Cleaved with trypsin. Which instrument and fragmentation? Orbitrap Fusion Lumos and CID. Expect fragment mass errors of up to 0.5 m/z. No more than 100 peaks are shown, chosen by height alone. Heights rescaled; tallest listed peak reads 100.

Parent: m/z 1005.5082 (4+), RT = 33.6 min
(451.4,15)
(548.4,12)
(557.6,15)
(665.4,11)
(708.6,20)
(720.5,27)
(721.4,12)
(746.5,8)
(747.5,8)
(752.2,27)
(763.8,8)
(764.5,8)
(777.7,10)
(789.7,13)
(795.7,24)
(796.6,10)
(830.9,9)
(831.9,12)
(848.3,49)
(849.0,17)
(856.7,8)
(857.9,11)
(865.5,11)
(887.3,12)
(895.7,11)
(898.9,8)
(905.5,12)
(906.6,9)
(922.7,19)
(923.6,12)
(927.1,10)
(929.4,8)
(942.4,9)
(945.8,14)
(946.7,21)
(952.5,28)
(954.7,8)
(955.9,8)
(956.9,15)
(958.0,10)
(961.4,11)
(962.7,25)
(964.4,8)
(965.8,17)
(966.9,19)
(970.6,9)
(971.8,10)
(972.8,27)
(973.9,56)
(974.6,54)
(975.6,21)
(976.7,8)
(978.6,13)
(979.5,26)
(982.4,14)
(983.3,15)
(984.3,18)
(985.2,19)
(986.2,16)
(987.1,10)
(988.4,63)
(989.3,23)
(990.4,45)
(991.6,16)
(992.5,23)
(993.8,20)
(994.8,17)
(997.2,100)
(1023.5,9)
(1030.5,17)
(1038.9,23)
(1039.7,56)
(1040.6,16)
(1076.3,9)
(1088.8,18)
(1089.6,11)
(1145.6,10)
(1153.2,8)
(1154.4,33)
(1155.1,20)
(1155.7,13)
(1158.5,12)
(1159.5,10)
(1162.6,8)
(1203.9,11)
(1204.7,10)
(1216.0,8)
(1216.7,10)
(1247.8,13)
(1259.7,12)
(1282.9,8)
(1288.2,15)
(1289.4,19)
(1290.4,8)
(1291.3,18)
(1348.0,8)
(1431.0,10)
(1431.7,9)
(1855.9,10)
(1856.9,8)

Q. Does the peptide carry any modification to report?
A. Yes, as follows: a TMTpro tag on the N-terminus, a TMTpro tag on K28 and a TMTpro tag on K30.

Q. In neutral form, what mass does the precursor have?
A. 4018.004 Da; that is (m/z − 1.00728) times 4.

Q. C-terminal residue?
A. K = lysine.

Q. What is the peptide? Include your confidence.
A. (tmtpro)-ETASQTTSSEISSVMVGETEASSSSQDK(tmtpro)DK(tmtpro)
Confidence in the match: 0.99
Close rivals: none close

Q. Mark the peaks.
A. y16^2+ = 1154.4; y9^2+ = 795.7; y7^2+ = 708.6; b15^2+ or b6 = 922.7; y15^2+ = 1088.8; y1 = 451.4; b6-17 = 905.5; y17^2+ = 1203.9; b7 = 1023.5; b6-17 isotope = 906.6; y20^3+ = 898.9; b21^2+ = 1216.0; y28^3+ = 1162.6

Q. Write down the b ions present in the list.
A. b7 and b21.